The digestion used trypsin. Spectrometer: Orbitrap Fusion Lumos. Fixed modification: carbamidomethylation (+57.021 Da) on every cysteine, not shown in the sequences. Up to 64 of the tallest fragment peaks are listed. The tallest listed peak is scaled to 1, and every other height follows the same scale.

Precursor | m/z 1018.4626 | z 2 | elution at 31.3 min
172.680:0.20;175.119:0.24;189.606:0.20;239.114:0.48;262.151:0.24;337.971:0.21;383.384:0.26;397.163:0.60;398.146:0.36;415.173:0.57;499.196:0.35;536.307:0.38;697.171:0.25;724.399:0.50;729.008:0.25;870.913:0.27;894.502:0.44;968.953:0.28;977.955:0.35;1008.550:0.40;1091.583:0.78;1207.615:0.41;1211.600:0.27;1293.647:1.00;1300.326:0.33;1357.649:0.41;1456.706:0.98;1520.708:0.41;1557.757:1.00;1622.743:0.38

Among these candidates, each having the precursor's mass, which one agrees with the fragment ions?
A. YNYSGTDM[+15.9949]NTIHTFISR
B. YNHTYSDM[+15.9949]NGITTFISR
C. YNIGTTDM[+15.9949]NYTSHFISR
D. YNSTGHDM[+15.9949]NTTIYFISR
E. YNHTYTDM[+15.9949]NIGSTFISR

B, i.e. YNHTYSDM[+15.9949]NGITTFISR.

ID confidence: high
Marked peaks: y(12)-CH4SO (1293.647), y(14)-CH4SO (1557.757), y(13)-CH4SO (1456.706), y(10)-CH4SO (1091.583), b(3)-H2O (397.163), b(3) (415.173), y(6) (724.399), y(8) (894.502), y(12) (1357.649), y(13) (1520.708), y(9) (1008.550), b(3)-NH3 (398.146), b(4)-NH3 (499.196), y(15)-H2O²⁺ (870.913), y(2) (262.151), y(1) (175.119)